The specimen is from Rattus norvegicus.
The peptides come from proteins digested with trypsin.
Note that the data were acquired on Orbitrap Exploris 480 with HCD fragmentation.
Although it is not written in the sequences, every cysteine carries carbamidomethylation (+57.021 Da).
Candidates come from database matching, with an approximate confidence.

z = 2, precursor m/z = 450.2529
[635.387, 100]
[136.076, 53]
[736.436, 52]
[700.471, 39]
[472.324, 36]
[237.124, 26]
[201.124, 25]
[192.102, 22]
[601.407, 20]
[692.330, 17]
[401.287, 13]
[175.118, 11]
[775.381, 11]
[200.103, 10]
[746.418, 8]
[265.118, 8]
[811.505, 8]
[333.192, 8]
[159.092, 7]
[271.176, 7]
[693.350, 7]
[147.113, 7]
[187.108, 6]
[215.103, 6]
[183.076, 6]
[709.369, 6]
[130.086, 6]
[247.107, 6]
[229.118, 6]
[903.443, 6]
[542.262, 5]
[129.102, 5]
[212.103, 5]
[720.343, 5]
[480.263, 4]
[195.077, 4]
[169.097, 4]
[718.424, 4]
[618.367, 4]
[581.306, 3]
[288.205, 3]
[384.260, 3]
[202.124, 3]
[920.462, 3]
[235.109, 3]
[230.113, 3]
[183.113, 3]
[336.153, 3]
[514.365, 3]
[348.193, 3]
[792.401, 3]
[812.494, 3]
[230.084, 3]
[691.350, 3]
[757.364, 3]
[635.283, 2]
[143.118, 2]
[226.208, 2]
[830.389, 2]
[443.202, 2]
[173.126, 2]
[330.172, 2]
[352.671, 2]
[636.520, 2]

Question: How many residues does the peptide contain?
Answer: Number of residues: 7.

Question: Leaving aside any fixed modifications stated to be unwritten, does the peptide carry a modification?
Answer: No, none to report.

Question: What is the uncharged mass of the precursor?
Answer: The value is 898.491 Da, the product of (m/z − 1.00728) and 2.

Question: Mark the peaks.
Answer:
635.387: y5
136.076: Y immonium
736.436: y6
472.324: y4
237.124: a2
401.287: y3
175.118: y1
265.118: b2
271.176: y2-NH3
247.107: b2-H2O
718.424: y6-H2O
618.367: y5-NH3
288.205: y2
384.260: y3-NH3
235.109: int(YA)
336.153: int(TYA)
348.193: int(YAL)

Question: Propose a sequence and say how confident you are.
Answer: YTYALLR
Estimated probability: 0.99

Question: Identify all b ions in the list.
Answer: b2.

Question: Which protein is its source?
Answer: UBX domain protein 6 (Ubxn6, A0A0G2K012), residues 416 to 422.

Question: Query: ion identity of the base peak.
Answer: Peak at m/z 635.387, assigned y5: the last 5 residues (YALLR), charge 1+.